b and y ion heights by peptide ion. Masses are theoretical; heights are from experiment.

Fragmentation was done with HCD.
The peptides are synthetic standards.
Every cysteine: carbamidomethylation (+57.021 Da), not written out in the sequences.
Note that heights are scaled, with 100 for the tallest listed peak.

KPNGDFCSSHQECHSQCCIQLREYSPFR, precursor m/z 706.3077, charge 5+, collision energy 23
175.119:29 = y1
226.155:16 = b2
512.246:23 = b5
562.225:20 = b14+++
565.738:31 = b10++
591.235:62 = b15+++
598.315:18 = y9++
615.291:48 = y14+++
629.767:32 = b11++
633.921:37 = b16+++
659.315:28 = b6
669.336:21 = y5
694.288:100 = b12++
714.321:88 = y16+++
734.872:31 = y11++
757.335:36 = y17+++
774.304:19 = b13++
800.021:30 = y18+++
814.887:73 = y12++
819.345:19 = b7
842.833:39 = b14++
845.707:52 = y19+++
874.718:26 = y20+++
878.917:51 = y13++
922.433:45 = y14++
993.409:18 = b9

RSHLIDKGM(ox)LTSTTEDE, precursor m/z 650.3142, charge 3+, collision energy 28
148.060:66 = y1
244.140:4 = b2
247.645:1 = b4++
263.087:100 = y2
304.187:2 = b5++
361.701:2 = b6++
381.199:8 = b3
392.130:6 = y3
425.748:2 = b7++
454.259:2 = b8++
493.178:5 = y4
494.283:15 = b4
527.777:4 = b9++
584.319:10 = b10++
594.225:2 = y5
607.367:25 = b5
634.843:20 = b11++
678.359:13 = b12++
722.394:19 = b6
728.882:28 = b13++
779.406:29 = b14++
843.928:50 = b15++
850.489:2 = b7
901.441:58 = b16++
1268.678:1 = b11

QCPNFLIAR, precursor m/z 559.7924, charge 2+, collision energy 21
175.119:4 = y1
246.156:19 = y2
289.096:46 = b2
359.240:17 = y3
386.149:1 = b3
415.748:66 = y7++
472.324:21 = y4
495.763:6 = y8++
619.393:8 = y5
647.261:1 = b5
733.436:4 = y6
760.345:1 = b6
830.488:100 = y7
873.429:1 = b7
990.519:2 = y8

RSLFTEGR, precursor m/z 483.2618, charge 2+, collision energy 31
175.119:19 = y1
232.140:100 = y2
244.140:3 = b2
303.174:1 = b5++
357.224:4 = b3
361.183:3 = y3
504.293:14 = b4
605.341:13 = b5
609.299:12 = y5
722.383:18 = y6
734.383:74 = b6
791.405:20 = b7
809.415:53 = y7

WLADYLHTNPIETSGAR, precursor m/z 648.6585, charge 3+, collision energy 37
175.119:26 = y1
246.156:2 = y2
303.178:9 = y3
371.208:3 = b3
390.210:17 = y4
415.722:8 = y8++
486.235:1 = b4
491.257:51 = y5
500.748:1 = b8++
591.797:23 = y11++
620.300:64 = y6
729.870:2 = y13++
733.384:15 = y7
787.384:5 = y14++
822.902:6 = y15++
830.437:100 = y8
879.444:3 = y16++
944.480:50 = y9
1000.489:1 = b8
1045.527:73 = y10
1114.532:2 = b9
1182.586:36 = y11
1295.670:4 = y12
1458.734:1 = y13

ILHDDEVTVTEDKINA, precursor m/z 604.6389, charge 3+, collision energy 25
204.098:11 = y2
227.175:3 = b2
362.169:3 = b6++
364.234:3 = b3
395.701:26 = y7++
411.703:5 = b7++
445.235:8 = y8++
462.227:27 = b8++
479.261:2 = b4
495.759:3 = y9++
511.761:3 = b9++
560.304:40 = y5
562.285:12 = b10++
594.288:3 = b5
689.346:37 = y6
723.331:26 = b6
790.394:100 = y7
793.371:3 = y14++
804.909:17 = b14++
822.399:44 = b7
861.931:11 = b15++
889.463:17 = y8
923.447:45 = b8
990.510:8 = y9
1022.515:14 = b9

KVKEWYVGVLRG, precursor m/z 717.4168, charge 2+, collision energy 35
228.171:19 = b2
232.140:5 = y2
345.224:6 = y3
356.266:6 = b3
444.293:3 = y4
485.308:4 = b4
501.314:37 = y5
600.383:35 = y6
603.835:23 = y10++
653.369:5 = y11++
671.388:3 = b5
763.446:58 = y7
834.451:4 = b6
949.525:100 = y8
1078.568:75 = y9
1206.663:45 = y10
1305.731:18 = y11

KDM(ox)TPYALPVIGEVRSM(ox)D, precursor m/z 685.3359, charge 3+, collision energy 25
134.045:4 = y1
244.129:2 = b2
368.112:2 = y3
376.666:2 = y6++
376.668:2 = b6++
405.177:1 = y7++
412.186:10 = b7++
461.719:13 = y8++
468.728:17 = b8++
517.255:27 = b9++
524.213:8 = y4
559.779:100 = y10++
566.789:18 = b10++
616.321:5 = y11++
623.282:11 = y5
651.840:3 = y12++
651.842:3 = b12++
716.363:2 = b13++
752.324:18 = y6
752.328:18 = b6
809.346:74 = y7
823.365:29 = b7
843.948:5 = b15++
922.430:32 = y8
936.450:68 = b8
1021.498:7 = y9
1118.551:22 = y10
1132.571:18 = b10

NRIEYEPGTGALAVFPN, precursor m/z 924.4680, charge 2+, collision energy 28
133.061:3 = y1
230.114:100 = y2
271.151:1 = b2
377.182:40 = y3
384.235:1 = b3
476.250:1 = y4
513.278:3 = b4
530.757:1 = b9++
547.287:1 = y5
559.267:4 = b10++
594.786:19 = b11++
651.328:19 = b12++
660.372:1 = y6
676.341:3 = b5
686.846:31 = b13++
731.409:1 = y7
736.381:8 = b14++
805.384:17 = b6
809.915:3 = b15++
902.437:1 = b7
959.458:1 = b8
1043.552:3 = y11
1060.506:2 = b9
1117.527:1 = b10
1188.564:6 = b11
1301.648:3 = b12
1372.686:7 = b13
1471.754:18 = b14
1618.822:25 = b15

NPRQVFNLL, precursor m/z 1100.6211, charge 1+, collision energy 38
212.103:48 = b2
368.204:100 = b3
496.263:26 = b4
595.331:13 = b5
742.399:11 = b6
856.442:30 = b7
889.525:36 = y7
969.526:25 = b8
986.578:36 = y8

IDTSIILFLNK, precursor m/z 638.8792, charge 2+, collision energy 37
147.113:14 = y1
229.118:77 = b2
261.156:100 = y2
330.166:12 = b3
374.240:75 = y3
374.242:75 = y6++
417.198:17 = b4
521.308:60 = y4
530.282:14 = b5
634.392:46 = y5
643.366:7 = b6
747.476:41 = y6
860.560:14 = y7
903.519:1 = b8
947.592:11 = y8
1048.640:9 = y9
1163.667:9 = y10

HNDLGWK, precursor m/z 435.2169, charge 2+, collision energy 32
147.113:100 = y1
252.109:55 = b2
333.192:34 = y2
367.136:67 = b3
390.214:40 = y3
480.220:23 = b4
503.298:56 = y4
537.242:94 = b5
618.325:22 = y5
723.321:22 = b6
732.367:70 = y6

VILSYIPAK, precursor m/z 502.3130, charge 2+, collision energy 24
147.113:1 = y1
213.160:43 = b2
218.150:1 = y2
315.203:19 = y3
326.244:4 = b3
396.237:6 = y7++
413.276:1 = b4
428.287:2 = y4
452.779:2 = y8++
576.339:1 = b5
591.350:6 = y5
678.382:31 = y6
689.423:1 = b6
791.466:100 = y7
904.550:5 = y8